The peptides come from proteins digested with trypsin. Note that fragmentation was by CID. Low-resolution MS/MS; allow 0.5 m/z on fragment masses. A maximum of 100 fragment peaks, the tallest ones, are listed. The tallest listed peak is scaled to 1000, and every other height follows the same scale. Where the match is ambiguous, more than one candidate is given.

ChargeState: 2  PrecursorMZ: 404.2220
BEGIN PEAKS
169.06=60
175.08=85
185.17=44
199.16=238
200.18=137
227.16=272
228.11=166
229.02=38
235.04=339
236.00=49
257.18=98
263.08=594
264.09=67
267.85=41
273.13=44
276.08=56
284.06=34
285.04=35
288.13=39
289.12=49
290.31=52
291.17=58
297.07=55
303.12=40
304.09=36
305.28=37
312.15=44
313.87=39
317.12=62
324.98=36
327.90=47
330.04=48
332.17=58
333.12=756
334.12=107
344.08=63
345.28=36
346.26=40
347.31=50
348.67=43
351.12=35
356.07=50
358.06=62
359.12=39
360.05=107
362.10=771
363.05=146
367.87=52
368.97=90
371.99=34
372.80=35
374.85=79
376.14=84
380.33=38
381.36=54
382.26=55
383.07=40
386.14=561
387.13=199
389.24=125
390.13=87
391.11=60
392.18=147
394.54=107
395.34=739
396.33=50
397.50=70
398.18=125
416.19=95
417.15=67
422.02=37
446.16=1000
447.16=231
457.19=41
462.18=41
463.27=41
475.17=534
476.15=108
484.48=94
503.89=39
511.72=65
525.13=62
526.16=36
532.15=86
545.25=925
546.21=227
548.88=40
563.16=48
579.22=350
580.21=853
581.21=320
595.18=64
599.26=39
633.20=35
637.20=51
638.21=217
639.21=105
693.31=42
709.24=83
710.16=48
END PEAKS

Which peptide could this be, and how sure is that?
DFVLGTR - firm, 99%

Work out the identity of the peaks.
446.16 [y4]; 545.25 [y5]; 362.10 [b3]; 333.12 [y3]; 395.34 [precursor-H2O++]; 263.08 [b2]; 475.17 [b4]; 235.04 [a2]; 447.16 [y4 isotope]; 546.21 [y5 isotope]; 363.05 [b3 isotope]; 476.15 [b4 isotope]; 532.15 [b5]; 175.08 [y1]; 344.08 [b3-H2O]; 276.08 [y2]; 457.19 [b4-H2O]; 633.20 [b6]

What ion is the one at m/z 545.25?
m/z 545.25 corresponds to y5, i.e. the last 5 residues (VLGTR), charge 1+.

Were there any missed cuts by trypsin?
No, none.

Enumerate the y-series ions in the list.
y1, y2, y3, y4 and y5.

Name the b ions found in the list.
b2, b3, b4, b5 and b6.